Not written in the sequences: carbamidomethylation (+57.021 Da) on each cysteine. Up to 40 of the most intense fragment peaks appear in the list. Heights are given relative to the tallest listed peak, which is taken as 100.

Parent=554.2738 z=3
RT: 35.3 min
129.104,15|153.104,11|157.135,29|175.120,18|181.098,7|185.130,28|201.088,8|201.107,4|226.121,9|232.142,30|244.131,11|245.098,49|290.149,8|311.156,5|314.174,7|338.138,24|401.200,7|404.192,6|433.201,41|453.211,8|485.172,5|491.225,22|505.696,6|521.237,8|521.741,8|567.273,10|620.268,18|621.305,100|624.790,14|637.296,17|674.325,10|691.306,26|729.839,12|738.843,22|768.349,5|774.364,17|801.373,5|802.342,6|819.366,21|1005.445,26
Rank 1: LAEVDKWQAESGDGR
Posterior probability: 99%
Competing matches: nothing close
Mods: none | Chemical formula: C70H109N21O26 | Calculated monoisotopic mass: 1659.7853 Da | Error: +8.6 ppm | Bond coverage: 13 of 14 | Protein match: Receptor-type tyrosine-protein phosphatase U (PTPRU, Q92729) | Position in protein: 1361-1375 | Protein's organism: Homo sapiens | Neutral mass: 1659.800 Da | Order not fixed by the main ion series: G12-D13
Ion assignments: 232.142 = y2; 157.135 = a2; 185.130 = b2; 1005.445 = y9; 691.306 = y7; 491.225 = y5; 738.843 = y13++; 819.366 = y8; 620.268 = y6; 175.120 = y1; 774.364 = y14++; 624.790 = y11++; 729.839 = y13-H2O++; 244.131 = DK internal; 567.273 = y10++; 674.325 = y12++; 201.088 = AE internal; 314.174 = b3; 802.342 = y8-NH3; 404.192 = y4

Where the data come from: Material from Homo sapiens was analysed. Tandem mass spectra were obtained by HCD.